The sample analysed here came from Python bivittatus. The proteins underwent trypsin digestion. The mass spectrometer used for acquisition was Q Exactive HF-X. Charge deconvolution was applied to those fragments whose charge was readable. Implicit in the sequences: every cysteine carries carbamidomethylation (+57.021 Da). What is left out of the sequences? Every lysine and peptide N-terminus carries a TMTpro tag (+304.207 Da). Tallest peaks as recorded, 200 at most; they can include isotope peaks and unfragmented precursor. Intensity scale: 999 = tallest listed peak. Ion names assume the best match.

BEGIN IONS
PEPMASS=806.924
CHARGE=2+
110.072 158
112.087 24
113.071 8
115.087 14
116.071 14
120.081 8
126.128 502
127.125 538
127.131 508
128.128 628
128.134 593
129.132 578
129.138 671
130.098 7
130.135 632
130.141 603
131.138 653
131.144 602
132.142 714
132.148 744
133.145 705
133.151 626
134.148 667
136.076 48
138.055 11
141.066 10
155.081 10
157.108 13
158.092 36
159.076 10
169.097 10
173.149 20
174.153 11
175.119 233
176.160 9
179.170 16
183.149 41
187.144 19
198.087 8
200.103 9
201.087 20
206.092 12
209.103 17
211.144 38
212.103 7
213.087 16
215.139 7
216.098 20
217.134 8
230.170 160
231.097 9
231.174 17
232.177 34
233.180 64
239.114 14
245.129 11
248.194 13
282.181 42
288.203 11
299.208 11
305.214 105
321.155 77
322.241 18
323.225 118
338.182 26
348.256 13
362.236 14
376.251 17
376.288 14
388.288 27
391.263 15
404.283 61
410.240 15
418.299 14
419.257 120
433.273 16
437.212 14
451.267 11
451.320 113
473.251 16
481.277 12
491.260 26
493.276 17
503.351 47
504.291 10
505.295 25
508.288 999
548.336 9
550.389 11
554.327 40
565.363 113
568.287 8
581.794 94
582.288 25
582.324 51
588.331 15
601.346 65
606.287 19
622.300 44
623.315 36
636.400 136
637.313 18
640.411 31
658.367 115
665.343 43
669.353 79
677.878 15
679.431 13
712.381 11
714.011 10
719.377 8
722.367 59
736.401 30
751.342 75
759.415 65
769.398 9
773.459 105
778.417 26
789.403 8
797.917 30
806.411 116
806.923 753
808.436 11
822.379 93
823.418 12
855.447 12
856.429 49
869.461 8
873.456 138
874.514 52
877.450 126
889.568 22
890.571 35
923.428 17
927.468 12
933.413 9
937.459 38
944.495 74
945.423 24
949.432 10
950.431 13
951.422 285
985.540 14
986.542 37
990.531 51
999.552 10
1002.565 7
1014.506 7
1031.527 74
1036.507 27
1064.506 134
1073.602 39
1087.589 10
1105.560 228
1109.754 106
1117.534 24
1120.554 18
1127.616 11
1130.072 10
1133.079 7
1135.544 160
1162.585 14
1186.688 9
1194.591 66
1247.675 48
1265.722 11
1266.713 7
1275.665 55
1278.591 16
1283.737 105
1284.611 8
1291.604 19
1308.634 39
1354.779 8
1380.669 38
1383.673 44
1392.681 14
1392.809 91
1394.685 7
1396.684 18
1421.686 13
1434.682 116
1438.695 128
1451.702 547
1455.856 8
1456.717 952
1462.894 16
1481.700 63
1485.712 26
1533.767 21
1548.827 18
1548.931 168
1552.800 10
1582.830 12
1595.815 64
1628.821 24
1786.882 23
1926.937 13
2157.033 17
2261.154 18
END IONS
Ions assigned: 175.119: y1; 338.182: y2; 451.267: y3; 508.288: y4; 623.315: y5; 736.401: y6; 944.495: y8; 1031.527: y9; 1194.591: y10; 419.257: b1; 582.324: b2; 669.353: b3; 877.450: b5; 990.531: b6; 1105.560: b7; 1162.585: b8; 581.794: b8++; 1275.665: b9; 157.108: y1-H2O; 158.092: y1-NH3; 321.155: y2-NH3; 491.260: y4-NH3; 606.287: y5-NH3; 719.377: y6-NH3; 927.468: y8-NH3; 1014.506: y9-NH3; 391.263: a1; 554.327: a2; 1247.675: a9; 797.917: prec-H2O++; 806.923: prec++; 437.212: internal HALD; 110.072: Imm-H; 112.087: Imm-R-NH3; 136.076: Imm-Y; 305.214: cleaved tag; 126.128: reporter ion; 127.125: reporter ion; 127.131: reporter ion; 128.128: reporter ion; 128.134: reporter ion; 129.132: reporter ion; 129.138: reporter ion; 130.135: reporter ion; 130.141: reporter ion; 131.138: reporter ion; 131.144: reporter ion; 132.142: reporter ion; 132.148: reporter ion; 133.145: reporter ion; 133.151: reporter ion; 134.148: reporter ion
Assignment: NYSHALDGLYR
Match confidence: 0.80
Alternative assignments: NYSAHLDGLYR (0.20)
These differ by one swap of neighbours.
Observed mass: 1611.833 Da